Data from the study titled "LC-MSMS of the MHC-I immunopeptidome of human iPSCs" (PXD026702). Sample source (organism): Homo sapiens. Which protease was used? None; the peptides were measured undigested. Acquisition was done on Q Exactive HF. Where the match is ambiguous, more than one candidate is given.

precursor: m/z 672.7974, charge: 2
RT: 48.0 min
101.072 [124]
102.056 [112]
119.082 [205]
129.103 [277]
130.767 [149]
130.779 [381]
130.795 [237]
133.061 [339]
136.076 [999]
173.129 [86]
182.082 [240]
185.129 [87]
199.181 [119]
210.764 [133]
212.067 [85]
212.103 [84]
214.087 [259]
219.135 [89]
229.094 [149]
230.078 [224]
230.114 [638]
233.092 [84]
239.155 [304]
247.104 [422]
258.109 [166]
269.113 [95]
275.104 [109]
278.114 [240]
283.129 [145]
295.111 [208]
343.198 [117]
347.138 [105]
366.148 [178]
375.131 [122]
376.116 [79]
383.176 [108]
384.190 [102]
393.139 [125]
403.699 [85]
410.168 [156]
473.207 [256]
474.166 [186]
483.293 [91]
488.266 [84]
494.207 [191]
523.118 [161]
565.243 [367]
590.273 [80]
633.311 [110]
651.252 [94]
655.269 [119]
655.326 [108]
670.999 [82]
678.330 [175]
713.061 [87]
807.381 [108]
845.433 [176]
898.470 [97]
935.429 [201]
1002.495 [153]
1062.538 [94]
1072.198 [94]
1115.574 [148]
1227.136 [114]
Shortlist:
#1 FM(+15.99)AQALQEYNN	near certain, 99%
Mods: oxidation on M2 | Chemical formula: C58H85N15O20S | Backbone bonds with an ion: 8 of 10 | Taxon: Homo sapiens
Assignments: immonium Y = 136.076 | y2 = 247.104 | b5 = 565.243 | y1 = 133.061 | y2-NH3 = 230.078 | b2 = 295.111 | b8 = 935.429 | b4 = 494.207 | b3 = 366.148 | b6 = 678.330 | y3 = 410.168 | y2-H2O = 229.094 | y3-NH3 = 393.139 | immonium Q = 101.072 | immonium E = 102.056 | M(+15.99)AQ internal = 347.138